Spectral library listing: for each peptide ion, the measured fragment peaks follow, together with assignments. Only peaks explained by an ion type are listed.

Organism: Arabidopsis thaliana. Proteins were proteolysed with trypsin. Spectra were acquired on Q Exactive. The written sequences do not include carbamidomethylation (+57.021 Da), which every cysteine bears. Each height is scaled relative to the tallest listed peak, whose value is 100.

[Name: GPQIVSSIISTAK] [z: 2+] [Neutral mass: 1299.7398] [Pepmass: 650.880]
> 905.531   100 = y9
> 806.465   70 = y8
> 1018.618   54 = y10
> 1146.673   19 = y11
> 406.228   18 = y4
> 719.435   14 = y7
> 519.313   12 = y5
> 467.297   8 = a5
> 495.294   6 = b5
How sure: 99%

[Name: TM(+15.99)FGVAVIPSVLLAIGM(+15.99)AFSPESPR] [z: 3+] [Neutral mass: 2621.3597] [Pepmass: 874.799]
> 1094.498   100 = y10
> 1030.499   95 = y10-CH4SO
> 835.442   71 = b8
> 585.302   63 = y5
> 819.399   62 = y7
> 890.440   52 = y8
> 1207.578   49 = y11
> 1278.619   48 = y12
> 672.335   48 = y6
> 1143.585   38 = y11-CH4SO
> 1214.622   33 = y12-CH4SO
> 1118.600   29 = b11
> 1723.944   23 = y17-CH4SO
> 722.359   21 = b7
> 1231.675   20 = b12
> 623.293   13 = b6
> 1019.518   10 = b10
> 1001.518   9 = b10-H2O
> 453.187   9 = b4
> 534.244   8 = b5-H2O
> 605.270   8 = b6-H2O
> 704.351   7 = b7-H2O
How sure: 99%